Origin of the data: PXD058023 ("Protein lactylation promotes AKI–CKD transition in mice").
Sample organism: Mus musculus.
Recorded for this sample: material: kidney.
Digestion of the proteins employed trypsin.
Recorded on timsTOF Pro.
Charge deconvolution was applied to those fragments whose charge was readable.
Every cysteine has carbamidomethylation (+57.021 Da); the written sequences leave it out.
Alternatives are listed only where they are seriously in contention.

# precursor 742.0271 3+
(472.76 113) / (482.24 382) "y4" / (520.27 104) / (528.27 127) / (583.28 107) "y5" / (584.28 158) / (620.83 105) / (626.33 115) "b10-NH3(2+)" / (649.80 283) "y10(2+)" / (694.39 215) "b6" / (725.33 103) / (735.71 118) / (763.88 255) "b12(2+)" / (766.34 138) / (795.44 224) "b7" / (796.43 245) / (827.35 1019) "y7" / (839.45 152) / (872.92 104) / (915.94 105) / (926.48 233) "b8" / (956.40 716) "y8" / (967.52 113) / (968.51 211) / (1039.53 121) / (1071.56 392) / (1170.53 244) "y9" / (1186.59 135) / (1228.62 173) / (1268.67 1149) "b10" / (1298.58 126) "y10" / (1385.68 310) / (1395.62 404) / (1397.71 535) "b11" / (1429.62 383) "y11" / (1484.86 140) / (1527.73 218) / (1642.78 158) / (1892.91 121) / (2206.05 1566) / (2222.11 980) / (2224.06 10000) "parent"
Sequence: TTIHQLTMQK[hydroxyisobutyryl]EEDTSGYR, probability 90%
Modifications: hydroxyisobutyrylation on K10 | Chemical formula: C93H150N26O35S | Calculated monoisotopic mass: 2223.0478 Da | Error: +5.3 ppm | Protein's organism: Mus musculus | Order not shown by the fragments: T1-L6, S15-R18